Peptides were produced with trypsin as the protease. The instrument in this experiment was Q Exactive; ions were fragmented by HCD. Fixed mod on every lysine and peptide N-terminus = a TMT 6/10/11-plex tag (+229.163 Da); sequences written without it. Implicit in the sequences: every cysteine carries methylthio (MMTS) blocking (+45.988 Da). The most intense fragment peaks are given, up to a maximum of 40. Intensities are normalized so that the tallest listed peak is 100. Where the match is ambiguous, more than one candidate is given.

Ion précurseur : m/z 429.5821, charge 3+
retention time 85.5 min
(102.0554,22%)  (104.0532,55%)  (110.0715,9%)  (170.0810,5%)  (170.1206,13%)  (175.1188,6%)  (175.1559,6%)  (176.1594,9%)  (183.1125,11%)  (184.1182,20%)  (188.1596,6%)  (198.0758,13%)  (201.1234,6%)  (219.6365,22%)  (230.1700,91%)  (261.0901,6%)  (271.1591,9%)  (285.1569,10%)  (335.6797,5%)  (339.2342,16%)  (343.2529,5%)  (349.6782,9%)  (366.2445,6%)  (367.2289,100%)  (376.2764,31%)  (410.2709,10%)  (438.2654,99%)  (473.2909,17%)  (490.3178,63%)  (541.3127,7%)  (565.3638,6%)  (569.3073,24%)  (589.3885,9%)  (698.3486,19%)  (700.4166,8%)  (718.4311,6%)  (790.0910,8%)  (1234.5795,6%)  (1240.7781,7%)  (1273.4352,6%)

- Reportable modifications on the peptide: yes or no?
  Negative.

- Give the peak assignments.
  376.2764 [y1 +K], 490.3178 [y2 +N], 589.3885 [y3 +V], 718.4311 [y4 +E], 367.2289 [b1 +H], 184.1182 [b1++], 438.2654 [b2 +A], 219.6365 [b2++], 569.3073 [b3 +M], 285.1569 [b3++], 698.3486 [b4 +E], 349.6782 [b4++], 473.2909 [y2-NH3], 700.4166 [y4-H2O], 339.2342 [a1], 410.2709 [a2], 541.3127 [a3], 261.0901 [int(ME)], 102.0554 [imm(E)], 104.0532 [imm(M)], 110.0715 [imm(H)], 230.1700 [cleaved tag]

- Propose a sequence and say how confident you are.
  HAMEVNK
Probability: 99%